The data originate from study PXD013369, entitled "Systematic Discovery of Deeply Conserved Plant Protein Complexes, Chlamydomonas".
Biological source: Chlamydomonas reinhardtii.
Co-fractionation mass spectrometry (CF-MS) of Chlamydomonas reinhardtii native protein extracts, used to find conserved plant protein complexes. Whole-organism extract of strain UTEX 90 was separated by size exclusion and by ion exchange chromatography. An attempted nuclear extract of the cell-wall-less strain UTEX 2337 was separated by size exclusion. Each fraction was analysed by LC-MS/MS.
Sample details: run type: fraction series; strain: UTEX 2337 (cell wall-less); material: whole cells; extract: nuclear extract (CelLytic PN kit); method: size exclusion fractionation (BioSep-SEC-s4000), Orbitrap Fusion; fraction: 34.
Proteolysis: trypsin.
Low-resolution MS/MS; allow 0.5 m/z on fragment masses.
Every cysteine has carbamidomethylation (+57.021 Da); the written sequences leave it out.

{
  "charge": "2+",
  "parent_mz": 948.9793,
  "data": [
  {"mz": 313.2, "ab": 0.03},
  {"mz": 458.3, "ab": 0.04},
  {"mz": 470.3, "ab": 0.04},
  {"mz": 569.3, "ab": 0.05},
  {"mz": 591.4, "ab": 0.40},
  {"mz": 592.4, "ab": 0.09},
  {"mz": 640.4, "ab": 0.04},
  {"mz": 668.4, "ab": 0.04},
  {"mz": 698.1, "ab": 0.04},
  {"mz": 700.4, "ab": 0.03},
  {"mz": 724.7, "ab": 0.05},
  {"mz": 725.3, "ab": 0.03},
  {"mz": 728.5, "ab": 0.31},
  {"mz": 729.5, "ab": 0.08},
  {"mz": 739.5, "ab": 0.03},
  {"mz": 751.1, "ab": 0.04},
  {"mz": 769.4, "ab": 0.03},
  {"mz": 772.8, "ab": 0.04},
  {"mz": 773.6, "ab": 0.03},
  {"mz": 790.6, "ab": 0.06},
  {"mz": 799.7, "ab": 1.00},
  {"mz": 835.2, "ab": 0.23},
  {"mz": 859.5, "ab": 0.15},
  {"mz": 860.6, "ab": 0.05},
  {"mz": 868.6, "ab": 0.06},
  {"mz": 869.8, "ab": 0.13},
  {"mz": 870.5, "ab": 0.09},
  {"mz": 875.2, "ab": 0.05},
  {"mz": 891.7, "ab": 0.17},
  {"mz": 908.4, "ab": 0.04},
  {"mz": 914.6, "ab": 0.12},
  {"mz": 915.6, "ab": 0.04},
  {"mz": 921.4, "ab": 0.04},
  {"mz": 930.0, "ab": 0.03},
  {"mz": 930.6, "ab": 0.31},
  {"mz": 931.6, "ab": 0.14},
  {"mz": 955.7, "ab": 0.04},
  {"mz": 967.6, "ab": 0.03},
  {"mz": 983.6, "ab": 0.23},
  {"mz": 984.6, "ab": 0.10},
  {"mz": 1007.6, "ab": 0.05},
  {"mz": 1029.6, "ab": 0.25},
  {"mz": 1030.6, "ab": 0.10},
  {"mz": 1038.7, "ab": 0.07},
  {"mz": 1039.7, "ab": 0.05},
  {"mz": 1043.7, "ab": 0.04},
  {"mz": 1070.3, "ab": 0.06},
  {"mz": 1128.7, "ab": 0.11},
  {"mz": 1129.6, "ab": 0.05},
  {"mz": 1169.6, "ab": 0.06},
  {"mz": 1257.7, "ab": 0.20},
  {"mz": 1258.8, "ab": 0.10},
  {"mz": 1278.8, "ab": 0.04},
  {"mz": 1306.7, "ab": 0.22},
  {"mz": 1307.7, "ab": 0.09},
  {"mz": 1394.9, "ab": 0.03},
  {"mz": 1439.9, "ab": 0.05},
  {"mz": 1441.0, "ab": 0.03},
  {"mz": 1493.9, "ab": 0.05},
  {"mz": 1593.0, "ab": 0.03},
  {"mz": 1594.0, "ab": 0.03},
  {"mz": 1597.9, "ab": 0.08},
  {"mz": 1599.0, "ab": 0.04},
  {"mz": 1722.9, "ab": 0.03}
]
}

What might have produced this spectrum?
- DLAPSGVEVVAMHPGYVR, 99%

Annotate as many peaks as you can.
y5 (591.4), y5 isotope (592.4), b7 (640.4), y6 (728.5), y6 isotope (729.5), y14 2+ (751.1), b8 (769.4), y15 2+ (799.7), y16 2+ (835.2), y7 (859.5), y7 isotope (860.6), b9 (868.6), y17 2+ (891.7), y8 (930.6), y8 isotope (931.6), b10 (967.6), y9 (1029.6), y9 isotope (1030.6), b11 (1038.7), b11 isotope (1039.7), y10 (1128.7), y10 isotope (1129.6), b12 (1169.6), y11 (1257.7), y11 isotope (1258.8), a13 (1278.8), b13 (1306.7), b13 isotope (1307.7), y15 (1597.9), y15 isotope (1599.0), b17 (1722.9)

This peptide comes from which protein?
Uncharacterized protein (CHLRE_12g549852v5, A0A2K3D735), residues 203 to 220.

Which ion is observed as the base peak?
The identity of the m/z 799.7 peak is y15 2+: the last 15 residues (PSGVEVVAMHPGYVR), charge 2+.

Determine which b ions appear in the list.
b7, b8, b9, b10, b11, b12, b13 and b17.

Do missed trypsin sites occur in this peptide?
No, none.